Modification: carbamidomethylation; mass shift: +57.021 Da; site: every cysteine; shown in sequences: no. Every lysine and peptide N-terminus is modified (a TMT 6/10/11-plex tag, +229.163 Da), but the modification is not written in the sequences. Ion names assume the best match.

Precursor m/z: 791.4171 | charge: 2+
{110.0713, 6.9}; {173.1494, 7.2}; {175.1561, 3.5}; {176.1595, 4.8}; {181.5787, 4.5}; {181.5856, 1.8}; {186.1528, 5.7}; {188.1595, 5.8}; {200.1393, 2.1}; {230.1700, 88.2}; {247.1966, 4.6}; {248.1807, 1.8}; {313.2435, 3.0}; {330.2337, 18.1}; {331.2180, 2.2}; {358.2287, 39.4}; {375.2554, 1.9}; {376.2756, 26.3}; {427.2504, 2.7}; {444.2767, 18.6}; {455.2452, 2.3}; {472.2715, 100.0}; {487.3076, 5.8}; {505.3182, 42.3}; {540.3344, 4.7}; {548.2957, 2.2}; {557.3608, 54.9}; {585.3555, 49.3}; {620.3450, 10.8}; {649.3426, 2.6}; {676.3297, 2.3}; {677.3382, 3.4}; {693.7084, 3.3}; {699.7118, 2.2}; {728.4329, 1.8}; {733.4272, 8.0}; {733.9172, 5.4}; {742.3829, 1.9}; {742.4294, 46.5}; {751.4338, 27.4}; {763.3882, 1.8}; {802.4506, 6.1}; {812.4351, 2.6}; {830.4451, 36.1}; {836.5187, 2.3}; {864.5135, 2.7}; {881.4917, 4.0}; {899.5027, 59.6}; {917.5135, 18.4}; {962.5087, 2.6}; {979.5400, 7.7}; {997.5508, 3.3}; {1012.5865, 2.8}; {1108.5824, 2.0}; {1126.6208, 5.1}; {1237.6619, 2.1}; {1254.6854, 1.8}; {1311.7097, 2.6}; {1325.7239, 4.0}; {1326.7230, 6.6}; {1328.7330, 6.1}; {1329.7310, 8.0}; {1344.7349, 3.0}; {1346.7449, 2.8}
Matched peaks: 376.2756: y1 +K, 505.3182: y2 +E, 620.3450: y3 +D, 733.4272: y4 +I, 358.2287: b1 +Q, 472.2715: b2 +N, 585.3555: b3 +I, 487.3076: y2-18, 802.4506: y5-98, 899.5027: y6-98, 1012.5865: y7-98, 1126.6208: y8-98, 455.2452: b2-17, 751.4338: b5-98, 864.5135: b6-98, 979.5400: b7-98, 1108.5824: b8-98, 330.2337: a1, 444.2767: a2, 557.3608: a3, 742.4294: precursor-98(2+), 230.1700: tag ion
Best match: QNIPS[+79.9663]IDEK
Estimated probability: 99%
Modifications: phosphorylation on S5 | Elemental formula: C60[13C]8H115N14[15N]2O24P | Calculated mass: 1580.8217 Da | Precursor mass error: -1.3 ppm | Bond coverage: 7 of 8 | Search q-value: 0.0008 | Taxon: Plasmodium falciparum

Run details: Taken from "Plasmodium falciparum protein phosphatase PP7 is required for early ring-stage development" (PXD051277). Sample: Plasmodium falciparum 3D7. Recorded for this sample: strain: 3D7 DiCre PP7-HA:loxP; material: schizonts (saponin-lysed parasite pellet); medium: RPMI 1640 with Albumax II in human erythrocytes; extract: SMOAC phosphopeptide enrichment, basic reversed-phase fractionation; tmt channels: vehicle (DMSO) vs rapamycin-induced PP7 disruption, 5 each; fraction: fraction 4. Enzyme used for proteolysis: trypsin. Mass spectrometer: Orbitrap Eclipse. Fragmentation method: HCD.